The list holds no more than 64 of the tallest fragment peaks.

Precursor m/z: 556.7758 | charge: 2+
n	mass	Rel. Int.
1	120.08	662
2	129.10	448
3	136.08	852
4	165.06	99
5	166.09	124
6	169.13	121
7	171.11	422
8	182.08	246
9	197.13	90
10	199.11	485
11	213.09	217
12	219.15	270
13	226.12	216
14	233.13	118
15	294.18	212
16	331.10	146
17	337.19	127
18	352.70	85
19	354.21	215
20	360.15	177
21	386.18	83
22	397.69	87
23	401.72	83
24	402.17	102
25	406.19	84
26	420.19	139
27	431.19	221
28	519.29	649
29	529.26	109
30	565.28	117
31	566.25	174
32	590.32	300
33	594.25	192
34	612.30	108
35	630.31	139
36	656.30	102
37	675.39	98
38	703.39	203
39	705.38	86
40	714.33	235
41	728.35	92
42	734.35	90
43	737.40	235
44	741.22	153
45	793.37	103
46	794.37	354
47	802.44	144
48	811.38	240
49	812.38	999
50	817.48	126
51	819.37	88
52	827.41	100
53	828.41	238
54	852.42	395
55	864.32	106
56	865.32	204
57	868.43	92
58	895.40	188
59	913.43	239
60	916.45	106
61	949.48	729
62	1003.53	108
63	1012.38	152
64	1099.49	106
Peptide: YPDFAPQKF
Estimated probability: 0.99
Competing matches: none
Chemical formula: C55H73N11O14
Calculated mass: 1111.5338 Da
Error: +2.9 ppm
Explained intensity: 38%
Cleavages seen: 7 of 8
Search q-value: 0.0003
Measured neutral mass: 1111.537 Da
Order taken from the database: P6-Q7
Identified fragments:
| m/z | ion |
|---|---|
| 120.08 | immonium F |
| 136.08 | immonium Y |
| 166.09 | y1 |
| 233.13 | a2 |
| 294.18 | y2 |
| 354.21 | int(PQK) |
| 360.15 | int(PDF) |
| 431.19 | int(PDFA) |
| 519.29 | y4 |
| 590.32 | y5 |
| 594.25 | b5 |
| 656.30 | int(PDFAPQ) |
| 737.40 | y6 |
| 819.37 | b7 |
| 852.42 | y7 |
| 949.48 | y8 |

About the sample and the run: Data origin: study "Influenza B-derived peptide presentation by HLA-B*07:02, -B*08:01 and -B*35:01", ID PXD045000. Sample organism: Homo sapiens. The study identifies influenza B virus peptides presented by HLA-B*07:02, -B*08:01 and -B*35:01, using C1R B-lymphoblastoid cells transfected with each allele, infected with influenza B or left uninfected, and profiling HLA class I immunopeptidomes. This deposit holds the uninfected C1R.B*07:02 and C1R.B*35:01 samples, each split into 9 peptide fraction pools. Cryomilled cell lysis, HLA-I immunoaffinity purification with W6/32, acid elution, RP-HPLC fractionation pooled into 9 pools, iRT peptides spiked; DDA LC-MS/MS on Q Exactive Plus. Sample details: strain: C1R.B*35:01; material: B-lymphoblastoid cells; genotype: transfected with HLA-B*35:01; treatment: uninfected; extract: HLA class I peptides immunopurified with W6/32 antibody; fraction: pool 1. A protease was not used on the sample before the peptides were measured.